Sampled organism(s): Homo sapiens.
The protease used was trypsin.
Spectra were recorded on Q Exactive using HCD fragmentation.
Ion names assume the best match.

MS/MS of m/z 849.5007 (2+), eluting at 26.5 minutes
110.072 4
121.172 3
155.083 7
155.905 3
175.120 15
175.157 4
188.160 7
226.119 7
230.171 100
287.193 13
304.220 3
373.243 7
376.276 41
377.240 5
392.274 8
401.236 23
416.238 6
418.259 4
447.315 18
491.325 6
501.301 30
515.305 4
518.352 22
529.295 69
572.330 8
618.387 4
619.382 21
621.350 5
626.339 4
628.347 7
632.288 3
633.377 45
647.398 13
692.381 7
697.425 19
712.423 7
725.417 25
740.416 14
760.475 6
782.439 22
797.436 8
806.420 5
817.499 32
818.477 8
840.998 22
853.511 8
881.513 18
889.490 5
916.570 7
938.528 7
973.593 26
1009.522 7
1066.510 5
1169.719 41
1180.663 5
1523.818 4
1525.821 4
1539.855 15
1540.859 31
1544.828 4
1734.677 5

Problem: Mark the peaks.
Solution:
internal QP	226.119
intact tag	230.171
b1	287.193
a2	373.243
y1	376.276
b2	401.236
y2	447.315
a3	501.301
y3	518.352
b3	529.295
y4	647.398
a5	697.425
b5	725.417
y5	760.475
b6	782.439
y6	817.499
prec-NH3(2+)	840.998
a7	853.511
b7	881.513
y7	916.570
b8	938.528
y8	973.593
y10	1169.719
b10	1180.663

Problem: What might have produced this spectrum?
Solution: {"(tmt)-GNQPVGVGLEAAK(tmt)": "99%"}

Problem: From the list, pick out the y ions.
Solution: y1, y2, y3, y4, y5, y6, y7, y8 and y10.